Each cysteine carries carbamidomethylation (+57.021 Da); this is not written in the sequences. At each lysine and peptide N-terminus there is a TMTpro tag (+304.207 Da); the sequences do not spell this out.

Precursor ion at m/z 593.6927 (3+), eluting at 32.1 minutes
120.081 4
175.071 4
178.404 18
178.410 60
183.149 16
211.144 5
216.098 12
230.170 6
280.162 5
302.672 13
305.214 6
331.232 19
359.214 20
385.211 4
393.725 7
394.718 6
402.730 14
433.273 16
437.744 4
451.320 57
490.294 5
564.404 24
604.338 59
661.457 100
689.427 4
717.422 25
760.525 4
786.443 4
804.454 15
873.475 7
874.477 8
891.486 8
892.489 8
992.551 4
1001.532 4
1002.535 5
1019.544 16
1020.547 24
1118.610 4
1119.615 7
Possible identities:
1. QGNLSSQVPLK: 99%
Mass error: +0.9 ppm | Explained intensity: 69% | Bonds covered: 10 of 10 | From protein: DNA-dependent protein kinase catalytic subunit (PRKDC, P78527) | Protein positions: 3148-3158 | Protein's organism: Homo sapiens | Observed mass: 1778.056 Da | Residues the ladder does not order: none
Matched peaks: y1+ at 451.320, y2+ at 564.404, y3+ at 661.457, y3++ at 331.232, y4+ at 760.525, b1+ at 433.273, b2+ at 490.294, b3+ at 604.338, b4+ at 717.422, b5+ at 804.454, b6+ at 891.486, b7+ at 1019.544, b8+ at 1118.610, b5-H2O+ at 786.443, b6-H2O+ at 873.475, b7-H2O+ at 1001.532, a4+ at 689.427, int(SS) at 175.071, int(PL-CO) at 183.149, int(PL) at 211.144, int(SQ) at 216.098, cleaved tag at 305.214, b6-H2O+ 13C at 874.477, b6+ 13C at 892.489, b7-H2O+ 13C at 1002.535

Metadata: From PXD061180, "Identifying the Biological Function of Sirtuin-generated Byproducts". The sample comes from Homo sapiens. Sample conditions: strain: HCT116; material: cell lysate; extract: soluble fraction after 48-58 °C heat gradient; multiplexed treatments: water control, O-acetyl-ADP-ribose, ADP-ribose, nicotinamide, NAD, AMP (1 mM each). Cleavage enzyme: trypsin. The instrument in this experiment was Orbitrap Fusion Lumos; ions were fragmented by HCD.